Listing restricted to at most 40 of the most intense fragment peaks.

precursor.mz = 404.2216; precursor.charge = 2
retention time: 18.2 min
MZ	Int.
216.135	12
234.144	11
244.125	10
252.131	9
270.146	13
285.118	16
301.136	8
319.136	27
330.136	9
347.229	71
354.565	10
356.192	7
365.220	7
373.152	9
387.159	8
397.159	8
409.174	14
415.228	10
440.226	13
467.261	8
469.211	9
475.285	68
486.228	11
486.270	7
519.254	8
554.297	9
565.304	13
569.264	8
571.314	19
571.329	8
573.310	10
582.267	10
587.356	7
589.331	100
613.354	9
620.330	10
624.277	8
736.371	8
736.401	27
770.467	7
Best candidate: AFNGALSK
Estimated probability: 99%
Also possible: none close
Modifications: none; Theoretical neutral mass: 806.4287 Da; Error: -0.0 ppm; Bonds covered: 5 of 7; Neutral mass: 806.429 Da; Order taken from the database: G4-A5, S7-K8
Peak labels:
ion	m/z
y2-H2O	216.135
y2	234.144
y3	347.229
internal NGAL	356.192
b4-NH3	373.152
y5	475.285
y6-H2O	571.314
y6	589.331
y7	736.401

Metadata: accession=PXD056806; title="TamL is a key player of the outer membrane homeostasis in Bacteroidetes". Sample species: Flavobacterium johnsoniae. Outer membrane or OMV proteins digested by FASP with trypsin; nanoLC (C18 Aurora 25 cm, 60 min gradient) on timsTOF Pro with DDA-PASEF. enzyme=trypsin. Note that the instrument was timsTOF Pro.